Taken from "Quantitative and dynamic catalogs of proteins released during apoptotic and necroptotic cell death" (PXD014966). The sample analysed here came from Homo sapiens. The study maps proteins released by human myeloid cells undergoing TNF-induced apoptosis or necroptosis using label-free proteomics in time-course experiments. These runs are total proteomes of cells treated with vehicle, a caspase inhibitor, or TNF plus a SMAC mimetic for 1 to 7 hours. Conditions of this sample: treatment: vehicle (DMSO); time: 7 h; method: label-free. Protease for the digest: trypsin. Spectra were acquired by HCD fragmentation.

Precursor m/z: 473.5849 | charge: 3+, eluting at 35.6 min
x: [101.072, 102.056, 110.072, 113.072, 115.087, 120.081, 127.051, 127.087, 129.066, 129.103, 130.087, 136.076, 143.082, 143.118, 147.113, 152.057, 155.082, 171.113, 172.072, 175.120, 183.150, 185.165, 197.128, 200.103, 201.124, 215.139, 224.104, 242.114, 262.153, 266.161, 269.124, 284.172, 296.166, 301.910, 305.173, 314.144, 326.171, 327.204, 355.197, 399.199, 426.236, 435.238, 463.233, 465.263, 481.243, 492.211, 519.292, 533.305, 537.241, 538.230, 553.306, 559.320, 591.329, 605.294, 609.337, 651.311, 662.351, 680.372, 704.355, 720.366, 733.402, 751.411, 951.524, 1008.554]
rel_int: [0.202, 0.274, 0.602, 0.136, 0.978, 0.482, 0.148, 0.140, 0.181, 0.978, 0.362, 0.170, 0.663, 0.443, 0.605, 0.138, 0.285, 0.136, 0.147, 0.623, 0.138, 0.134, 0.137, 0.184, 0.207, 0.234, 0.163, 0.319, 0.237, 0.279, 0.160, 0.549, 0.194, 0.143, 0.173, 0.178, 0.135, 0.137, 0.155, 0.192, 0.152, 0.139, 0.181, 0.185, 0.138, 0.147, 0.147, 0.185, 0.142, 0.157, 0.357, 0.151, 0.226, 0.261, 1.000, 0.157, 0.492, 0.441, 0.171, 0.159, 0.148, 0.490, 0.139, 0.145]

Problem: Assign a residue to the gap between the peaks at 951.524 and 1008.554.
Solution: Subtraction gives 57.030, which matches the residue mass of glycine (G) (57.021).

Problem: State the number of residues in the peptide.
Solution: 15 residues in total.

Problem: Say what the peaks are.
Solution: 147.11 [y1] | 284.17 [y2] | 399.20 [y3] | 609.34 [y5] | 305.17 [y5(2+)] | 680.37 [y6] | 751.41 [y7] | 951.52 [y9] | 1008.55 [y10] | 553.31 [y11(2+)] | 143.08 [b2] | 200.10 [b3] | 314.14 [b4] | 129.10 [y1-18] | 130.09 [y1-17] | 266.16 [y2-18] | 591.33 [y5-18] | 296.17 [y5-18(2+)] | 733.40 [y7-18] | 537.24 [b7-18] | 538.23 [b7-17] | 651.31 [b8-17] | 115.09 [a2] | 101.07 [int. AG-28] | 127.09 [int. PG-28] | 129.07 [int. AG] | 155.08 [int. PG] | 172.07 [int. GN] | 201.12 [int. SL] | 224.10 [int. PGS-18] | 242.11 [int. PGS] | 269.12 [int. GNP] | 326.17 [int. PID] | 355.20 [int. PGSL] | 426.24 [int. PGSLA] | 463.23 [int. PIDH] | 110.07 [immonium H]

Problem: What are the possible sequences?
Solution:
1. AAGNPGSLAAPIDHK, almost certain

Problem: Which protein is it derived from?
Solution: Mediator of DNA damage checkpoint protein 1 (MDC1, Q14676), residues 1726 to 1740.

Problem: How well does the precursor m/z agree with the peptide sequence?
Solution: The computed m/z is 473.5844; the error is therefore +1.1 ppm.

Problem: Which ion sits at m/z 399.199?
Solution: At m/z 399.199 the ion is y3, which denotes the last 3 residues (DHK), charge 1+.

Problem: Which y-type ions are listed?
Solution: y1, y2, y3, y5, y6, y7, y9, y10 and y11.